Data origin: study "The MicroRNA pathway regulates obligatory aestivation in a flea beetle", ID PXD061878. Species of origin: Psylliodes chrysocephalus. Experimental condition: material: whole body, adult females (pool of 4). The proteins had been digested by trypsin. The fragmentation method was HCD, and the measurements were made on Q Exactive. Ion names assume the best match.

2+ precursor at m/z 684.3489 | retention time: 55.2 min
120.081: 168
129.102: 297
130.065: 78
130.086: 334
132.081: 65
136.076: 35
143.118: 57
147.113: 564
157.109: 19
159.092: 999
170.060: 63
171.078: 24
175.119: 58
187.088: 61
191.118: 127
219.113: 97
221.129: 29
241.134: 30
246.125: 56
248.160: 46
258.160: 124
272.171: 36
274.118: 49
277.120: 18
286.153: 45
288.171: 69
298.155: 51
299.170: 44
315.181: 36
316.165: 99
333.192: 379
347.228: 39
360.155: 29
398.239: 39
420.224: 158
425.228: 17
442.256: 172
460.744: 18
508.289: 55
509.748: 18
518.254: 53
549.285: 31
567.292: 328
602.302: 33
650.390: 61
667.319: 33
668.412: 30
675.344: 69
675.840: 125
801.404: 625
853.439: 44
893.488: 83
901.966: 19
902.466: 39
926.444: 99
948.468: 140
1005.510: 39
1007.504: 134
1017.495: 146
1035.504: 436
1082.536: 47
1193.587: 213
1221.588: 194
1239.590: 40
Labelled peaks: 147.113: y1 | 333.192: y2 | 420.224: y3 | 567.292: y4 | 926.444: y7 | 1082.536: y8 | 286.153: b2 | 442.256: b3 | 801.404: b6 | 948.468: b7 | 1035.504: b8 | 518.254: b8++ | 1221.588: b9 | 129.102: y1-H2O | 130.086: y1-NH3 | 315.181: y2-H2O | 316.165: y2-NH3 | 549.285: y4-H2O | 425.228: b3-NH3 | 1017.495: b8-H2O | 258.160: a2 | 1007.504: a8 | 1193.587: a9 | 675.344: p-H2O++ | 675.840: p-NH3++ | 246.125: int. SW-CO | 274.118: int. SW | 360.155: int. PFD | 120.081: imm F | 159.092: imm W
Proposed peptide: WVRPFDFSWK, probability 99%
Mods: none; Precursor error: +0.7 ppm; Matched intensity: 79%; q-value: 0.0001; Source protein: Serpin domain-containing protein (PSYICH_LOCUS5974, A0A9P0CSX8); Position in protein: 193-202; Protein's organism: Psylliodes chrysocephalus; Observed mass: 1366.683 Da; Residues whose order the peaks leave open: W1-V2, P4-D6